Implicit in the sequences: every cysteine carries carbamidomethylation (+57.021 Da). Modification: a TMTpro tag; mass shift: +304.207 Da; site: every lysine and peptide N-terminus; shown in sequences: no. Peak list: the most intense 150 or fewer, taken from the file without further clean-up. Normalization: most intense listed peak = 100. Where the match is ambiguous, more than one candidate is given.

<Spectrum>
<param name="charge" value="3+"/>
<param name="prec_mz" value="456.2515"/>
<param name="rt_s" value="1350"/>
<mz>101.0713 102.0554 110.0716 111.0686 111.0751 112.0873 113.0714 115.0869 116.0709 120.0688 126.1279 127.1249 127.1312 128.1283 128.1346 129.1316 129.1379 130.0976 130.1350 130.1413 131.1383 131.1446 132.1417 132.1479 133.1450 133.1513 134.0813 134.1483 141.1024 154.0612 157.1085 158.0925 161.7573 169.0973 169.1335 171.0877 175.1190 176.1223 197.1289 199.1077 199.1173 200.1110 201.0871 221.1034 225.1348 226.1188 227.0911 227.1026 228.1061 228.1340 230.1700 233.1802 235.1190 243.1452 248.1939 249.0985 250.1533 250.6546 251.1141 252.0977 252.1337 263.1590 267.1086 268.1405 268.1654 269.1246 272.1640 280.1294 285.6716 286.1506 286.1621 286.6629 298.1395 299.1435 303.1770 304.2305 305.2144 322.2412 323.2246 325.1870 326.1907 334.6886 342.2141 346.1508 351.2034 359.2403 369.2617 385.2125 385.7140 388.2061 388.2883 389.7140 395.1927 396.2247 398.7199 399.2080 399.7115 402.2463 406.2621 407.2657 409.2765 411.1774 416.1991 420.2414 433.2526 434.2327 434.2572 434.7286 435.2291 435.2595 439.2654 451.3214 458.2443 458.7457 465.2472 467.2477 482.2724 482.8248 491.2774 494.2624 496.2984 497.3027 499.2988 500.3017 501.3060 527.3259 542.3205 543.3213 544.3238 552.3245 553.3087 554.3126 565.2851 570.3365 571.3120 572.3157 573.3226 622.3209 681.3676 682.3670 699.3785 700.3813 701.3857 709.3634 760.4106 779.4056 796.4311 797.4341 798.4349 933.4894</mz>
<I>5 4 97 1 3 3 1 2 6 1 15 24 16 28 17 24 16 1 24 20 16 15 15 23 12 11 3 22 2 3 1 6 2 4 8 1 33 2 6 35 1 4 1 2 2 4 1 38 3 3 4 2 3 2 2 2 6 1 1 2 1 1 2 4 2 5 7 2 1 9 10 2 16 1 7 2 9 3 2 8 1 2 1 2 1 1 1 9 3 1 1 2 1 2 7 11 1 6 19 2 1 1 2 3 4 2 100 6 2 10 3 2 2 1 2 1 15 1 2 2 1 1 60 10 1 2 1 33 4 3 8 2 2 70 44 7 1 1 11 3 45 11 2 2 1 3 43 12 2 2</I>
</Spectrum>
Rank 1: EHPEAPVQR, firm
Modifications: only the fixed ones | Formula: C53[13C]7H96N16[15N]2O18 | Calculated mass: 1365.7326 Da | Organism: Homo sapiens | Precursor neutral mass: 1365.733 Da | Order not shown by the fragments: none
Peak identities: immonium Q at 101.0713; immonium E at 102.0554; immonium H at 110.0716; immonium H isotope at 111.0751; immonium R-NH3 at 112.0873; reporter at 126.1279; reporter at 127.1249; reporter at 127.1312; reporter at 128.1283; reporter at 128.1346; reporter at 129.1316; reporter at 129.1379; reporter at 130.1350; reporter at 130.1413; reporter at 131.1383; reporter at 131.1446; reporter at 132.1417; reporter at 132.1479; reporter at 133.1450; reporter at 133.1513; reporter at 134.1483; AP-CO internal at 141.1024; y1-H2O at 157.1085; y1-NH3 at 158.0925; AP internal at 169.0973; PV-CO internal at 169.1335; y1 at 175.1190; y1 isotope at 176.1223; PV internal at 197.1289; PE-CO internal at 199.1077; PE-CO internal isotope at 200.1110; EA internal at 201.0871; PE internal at 227.1026; PE internal isotope at 228.1061; VQ internal at 228.1340; HP internal at 235.1190; y4^2+ at 250.1533; y4^2+ isotope at 250.6546; APV internal at 268.1654; PEA-H2O internal at 280.1294; y5^2+ at 285.6716; y2-NH3 at 286.1506; b2^2+ at 286.1621; b2^2+ isotope at 286.6629; PEA internal at 298.1395; PEA internal isotope at 299.1435; y2 at 303.1770; cleaved tag at 305.2144; PVQ internal at 325.1870; PVQ internal isotope at 326.1907; b3^2+ at 334.6886; y7-H2O^2+ at 389.7140; PEAP internal at 395.1927; APVQ internal at 396.2247; y7^2+ at 398.7199; b4^2+ at 399.2080; b4^2+ isotope at 399.7115; y3 at 402.2463; a1 at 406.2621; a1 isotope at 407.2657; b1 at 434.2572; b5^2+ at 434.7286; b5^2+ isotope at 435.2291; b1 isotope at 435.2595; y8-H2O^2+ at 458.2443; y8-H2O^2+ isotope at 458.7457; y8^2+ at 467.2477; y4-NH3 at 482.2724; PEAPV internal at 494.2624; y4 at 499.2988; y4 isotope at 500.3017; y4 2nd isotope at 501.3060; a2 at 543.3213; a2 isotope at 544.3238; b2-H2O at 553.3087; b2-H2O isotope at 554.3126; y5 at 570.3365; b2 at 571.3120; b2 isotope at 572.3157; b2 2nd isotope at 573.3226; PEAPVQ internal at 622.3209; y6-H2O at 681.3676; y6-H2O isotope at 682.3670; y6 at 699.3785; y6 isotope at 700.3813; y6 2nd isotope at 701.3857; b4-H2O at 779.4056; y7 at 796.4311; y7 isotope at 797.4341; y7 2nd isotope at 798.4349; y8 at 933.4894

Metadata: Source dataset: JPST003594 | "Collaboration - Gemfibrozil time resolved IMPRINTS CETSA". Biological source: Homo sapiens. Recorded for this sample: strain: PC3; fraction: 18. The protein sample was treated with trypsin for digestion. Fragmentation was carried out by HCD, with Q Exactive as the instrument.